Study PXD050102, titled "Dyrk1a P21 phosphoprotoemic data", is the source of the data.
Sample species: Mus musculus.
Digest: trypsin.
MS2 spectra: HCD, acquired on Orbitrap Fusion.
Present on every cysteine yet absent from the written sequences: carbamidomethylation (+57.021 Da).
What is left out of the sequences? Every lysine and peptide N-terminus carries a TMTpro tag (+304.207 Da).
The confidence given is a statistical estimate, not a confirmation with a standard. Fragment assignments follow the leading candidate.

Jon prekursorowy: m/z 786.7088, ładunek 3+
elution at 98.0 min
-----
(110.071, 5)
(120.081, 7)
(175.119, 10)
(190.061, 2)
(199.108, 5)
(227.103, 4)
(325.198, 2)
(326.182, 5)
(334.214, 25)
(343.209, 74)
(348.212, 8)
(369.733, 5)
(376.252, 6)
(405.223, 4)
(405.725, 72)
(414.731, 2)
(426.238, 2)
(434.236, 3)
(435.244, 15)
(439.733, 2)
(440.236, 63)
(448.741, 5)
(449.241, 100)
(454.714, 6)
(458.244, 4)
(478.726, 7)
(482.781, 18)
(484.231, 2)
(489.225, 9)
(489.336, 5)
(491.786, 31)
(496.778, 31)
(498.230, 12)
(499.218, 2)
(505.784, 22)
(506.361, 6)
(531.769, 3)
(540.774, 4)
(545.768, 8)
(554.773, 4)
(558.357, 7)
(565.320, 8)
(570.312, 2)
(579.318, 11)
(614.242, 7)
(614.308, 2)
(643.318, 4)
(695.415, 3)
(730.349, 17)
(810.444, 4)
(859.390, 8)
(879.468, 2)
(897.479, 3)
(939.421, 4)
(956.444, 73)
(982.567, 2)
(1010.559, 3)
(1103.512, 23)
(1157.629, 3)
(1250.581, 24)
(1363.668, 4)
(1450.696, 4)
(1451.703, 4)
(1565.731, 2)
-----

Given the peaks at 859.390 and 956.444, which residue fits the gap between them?
The separation is 97.054, consistent with proline (P) at residue mass 97.053.

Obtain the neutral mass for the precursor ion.
2357.105 Da. Working: subtract the proton mass 1.00728 from the m/z, then multiply by 3.

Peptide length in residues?
18 residues.

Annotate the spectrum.
H immonium at 110.071, F immonium at 120.081, y_1+ at 175.119, internal PE-CO at 199.108, internal PE at 227.103, y_3-H2O+ at 325.198, y_3-NH3+ at 326.182, y_3+ at 343.209, b_4-H3PO4++ at 348.212, b_1+ at 376.252, b_5-H3PO4++ at 405.725, b_6-H3PO4++ at 449.241, b_5++ at 454.714, y_9++ at 478.726, b_6-H2O++ at 489.225, b_2+ at 489.336, b_6++ at 498.230, internal PESGQ at 499.218, b_7-H3PO4++ at 505.784, b_7-H2O++ at 545.768, b_7++ at 554.773, b_3-H3PO4+ at 558.357, b_8-H3PO4++ at 579.318, internal PESGQD at 614.242, y_6+ at 643.318, b_4-H3PO4+ at 695.415, y_7+ at 730.349, b_5-H3PO4+ at 810.444, y_8+ at 859.390, b_6-H3PO4+ at 897.479, y_9-NH3+ at 939.421, y_9+ at 956.444, b_7-H3PO4+ at 1010.559, y_10+ at 1103.512, b_8-H3PO4+ at 1157.629, y_11+ at 1250.581, y_12+ at 1363.668, y_13+ at 1450.696, y_13+ isotope at 1451.703, y_14+ at 1565.731

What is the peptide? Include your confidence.
ALS(ph)HDSIFFPESGQDPAR
Confidence in the match: near certain, 99%

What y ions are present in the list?
y1, y3, y6, y7, y8, y9, y10, y11, y12, y13 and y14.

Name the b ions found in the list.
b1, b2, b5, b6 and b7.

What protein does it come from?
Capping protein inhibiting regulator of actin like (Cracdl, E9Q3M9), residues 90 to 107.